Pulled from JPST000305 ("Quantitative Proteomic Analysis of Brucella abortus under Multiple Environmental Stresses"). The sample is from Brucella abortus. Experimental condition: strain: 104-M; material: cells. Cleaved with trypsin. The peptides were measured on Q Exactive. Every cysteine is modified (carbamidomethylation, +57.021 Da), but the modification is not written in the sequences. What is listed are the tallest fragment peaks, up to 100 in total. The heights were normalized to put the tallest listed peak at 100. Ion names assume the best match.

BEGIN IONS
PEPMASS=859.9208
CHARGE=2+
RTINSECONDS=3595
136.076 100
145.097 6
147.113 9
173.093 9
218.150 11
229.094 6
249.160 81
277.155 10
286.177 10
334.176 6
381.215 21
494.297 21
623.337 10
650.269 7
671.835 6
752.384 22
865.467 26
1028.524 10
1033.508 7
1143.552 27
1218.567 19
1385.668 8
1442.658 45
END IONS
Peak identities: y1 147.11 | y2 218.15 | y3 381.22 | y4 494.30 | y5 623.34 | y6 752.38 | y7 865.47 | y8 1028.52 | y9 1143.55 | y12 1385.67 | b2 277.16 | b3 334.18 | a2 249.16 | internal GGN 229.09 | Imm-Y 136.08
Ranked matches: {"LYGGNADYIEELYAK": "confident, 99%"}
Formula: C79H115N17O26
Calculated monoisotopic mass: 1717.8199 Da
Backbone bonds with an ion: 11 of 14
Protein match: 2-oxoglutarate dehydrogenase E1 component (sucA, Q57AX5)
Protein positions: 21-35
Taxon: Brucella abortus
Neutral mass: 1717.827 Da
Residues whose order the peaks leave open: L1-Y2, G4-A6